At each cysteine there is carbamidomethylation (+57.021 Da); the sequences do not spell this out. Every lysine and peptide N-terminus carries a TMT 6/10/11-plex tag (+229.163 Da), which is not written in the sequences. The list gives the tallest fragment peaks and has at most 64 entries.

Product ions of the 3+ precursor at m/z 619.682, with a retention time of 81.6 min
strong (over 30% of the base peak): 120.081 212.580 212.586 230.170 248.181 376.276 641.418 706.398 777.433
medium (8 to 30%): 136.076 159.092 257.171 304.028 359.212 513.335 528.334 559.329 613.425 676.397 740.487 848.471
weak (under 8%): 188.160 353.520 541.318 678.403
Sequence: ELSFAAVSFYHK
How sure: confident, 99%
Modified residues: only the fixed ones; Molecular formula: C83[13C]8H135N17[15N]2O22; Theoretical neutral mass: 1856.0238 Da; Bonds covered: 8 of 11; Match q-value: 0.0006; Source protein: Fatty acid synthase (Fasn, P19096); Species: Mus musculus
Marked peaks: tag ion at 230.170; y1 at 376.276; imm F at 120.081; b5 at 777.433; b4 at 706.398; y2 at 513.335; b3 at 559.329; imm Y at 136.076; b6 at 848.471; y2 2+ at 257.171; b1 at 359.212; y3 at 676.397; b3-H2O at 541.318; a4 at 678.403

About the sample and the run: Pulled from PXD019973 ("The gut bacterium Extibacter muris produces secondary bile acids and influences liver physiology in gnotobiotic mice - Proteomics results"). Biological source: Mus musculus. Experimental condition: material: liver. The enzyme used for digestion was trypsin. Spectra from Q Exactive HF.